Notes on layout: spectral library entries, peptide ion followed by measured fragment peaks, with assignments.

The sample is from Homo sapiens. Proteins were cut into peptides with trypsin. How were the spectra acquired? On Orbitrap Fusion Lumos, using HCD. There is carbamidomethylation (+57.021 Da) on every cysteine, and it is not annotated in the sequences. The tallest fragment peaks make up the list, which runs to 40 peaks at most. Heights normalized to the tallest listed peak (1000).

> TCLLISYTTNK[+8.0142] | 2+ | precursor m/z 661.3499
1060.611[691] <y9>
1059.619[73]
947.528[790] <y8>
946.539[105]
945.546[78]
843.473[40]
842.391[41]
834.445[840] <y7>
833.453[94]
832.441[66]
721.361[696] <y6>
720.364[155]
718.373[64]
685.397[49]
652.344[78] <parent-H2O++>
634.364[44]
634.329[99] <y5>
622.699[46]
607.270[46]
601.338[68] <b5>
502.357[53]
488.254[349] <b4>
471.265[262] <y4>
470.243[79] <b4-H2O>
465.233[44] <internal-ISYT>
460.259[101] <a4>
387.206[87] <internal-CLL>
375.170[992] <b3>
370.218[79] <y3>
357.160[65] <b3-H2O>
284.160[453]
274.122[84] <internal-CL>
269.169[54] <y2>
264.081[90]
262.085[1000] <b2>
246.127[90] <internal-CL-CO>
234.090[189] <a2>
227.048[180]
171.076[47]
155.127[47] <y1>
Confidence in the match: almost certain, 99%